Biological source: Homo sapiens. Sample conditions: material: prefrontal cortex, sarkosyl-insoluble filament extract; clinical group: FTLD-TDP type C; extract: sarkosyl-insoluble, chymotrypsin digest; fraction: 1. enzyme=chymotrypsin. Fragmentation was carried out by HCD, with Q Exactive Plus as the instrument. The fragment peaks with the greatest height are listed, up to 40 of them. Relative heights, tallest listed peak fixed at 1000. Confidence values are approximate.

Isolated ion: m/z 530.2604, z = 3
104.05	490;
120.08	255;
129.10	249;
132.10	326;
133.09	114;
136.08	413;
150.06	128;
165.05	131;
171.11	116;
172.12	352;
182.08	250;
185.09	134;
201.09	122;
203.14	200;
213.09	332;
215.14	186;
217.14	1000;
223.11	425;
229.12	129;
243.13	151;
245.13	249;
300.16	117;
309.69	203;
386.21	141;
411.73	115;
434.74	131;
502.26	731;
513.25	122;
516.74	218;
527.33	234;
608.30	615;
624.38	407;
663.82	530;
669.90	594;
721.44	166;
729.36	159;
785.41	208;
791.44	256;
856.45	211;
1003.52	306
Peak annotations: 182.08 [y1+] | 791.44 [y6+] | 1003.52 [y8+] | 502.26 [y8++] | 608.30 [y10++] | 729.36 [y12++] | 245.13 [b2+] | 663.82 [y11-H2O++] | 217.14 [a2+] | 185.09 [internal-PD-CO] | 213.09 [internal-PD] | 215.14 [internal-LE-CO] | 229.12 [internal-DI] | 243.13 [internal-LE] | 104.05 [M immonium] | 136.08 [Y immonium]
Assignment: MLEPDPDKRPDIY, probability 99%
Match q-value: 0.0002
Observed mass: 1587.759 Da
Order not fixed by the main ion series: P4-D5, P6-D7, K8-I12